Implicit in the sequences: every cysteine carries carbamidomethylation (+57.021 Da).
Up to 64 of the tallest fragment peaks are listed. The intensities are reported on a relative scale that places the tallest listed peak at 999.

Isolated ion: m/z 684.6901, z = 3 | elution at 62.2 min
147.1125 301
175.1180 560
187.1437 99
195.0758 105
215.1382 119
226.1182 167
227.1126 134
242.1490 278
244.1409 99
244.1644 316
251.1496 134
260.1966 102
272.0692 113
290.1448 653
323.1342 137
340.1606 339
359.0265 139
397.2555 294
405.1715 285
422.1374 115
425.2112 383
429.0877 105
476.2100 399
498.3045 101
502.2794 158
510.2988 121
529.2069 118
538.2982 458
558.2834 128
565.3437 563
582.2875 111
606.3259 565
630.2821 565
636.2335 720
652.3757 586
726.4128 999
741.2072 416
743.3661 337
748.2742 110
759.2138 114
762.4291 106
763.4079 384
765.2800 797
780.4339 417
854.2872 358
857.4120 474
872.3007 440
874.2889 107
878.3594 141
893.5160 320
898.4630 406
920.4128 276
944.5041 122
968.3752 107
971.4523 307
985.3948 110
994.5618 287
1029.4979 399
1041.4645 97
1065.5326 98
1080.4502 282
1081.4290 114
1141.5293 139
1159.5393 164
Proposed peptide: SRPSSDLNNSTLQSPAHLK - 99%
Elemental formula: C85H142N28O31; Mass error: +4.3 ppm; Share of listed intensity explained: 32%; Backbone bonds with an ion: 13 of 18; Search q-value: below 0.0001; From protein: Serine/threonine-protein kinase MARK1 (Mark1, Q8VHJ5); Species: Mus musculus; Residues the ladder does not order: S1-R2, P3-D6, P15-A16
Peak assignments: 147.1125 = y1 +K, 260.1966 = y2 +L, 397.2555 = y3 +H, 565.3437 = y5 +PA, 652.3757 = y6 +S, 780.4339 = y7 +Q, 893.5160 = y8 +L, 994.5618 = y9 +T, 244.1409 = b2 +SR, 630.2821 = b6, 743.3661 = b7 +L, 857.4120 = b8 +N, 971.4523 = b9 +N, 1159.5393 = b11 +ST, 762.4291 = y7-H2O, 763.4079 = y7-NH3, 227.1126 = b2-NH3, 1041.4645 = b10-NH3, 1141.5293 = b11-H2O

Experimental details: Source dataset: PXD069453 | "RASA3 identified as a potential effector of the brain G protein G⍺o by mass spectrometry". The sample was prepared from Mus musculus. Sample details: material: whole brain lysate immunoprecipitate; treatment: control IgG IP; extract: gel plug in-gel tryptic digest. Proteins were subjected to digestion with trypsin. Mass spectrometer used: Q Exactive Plus.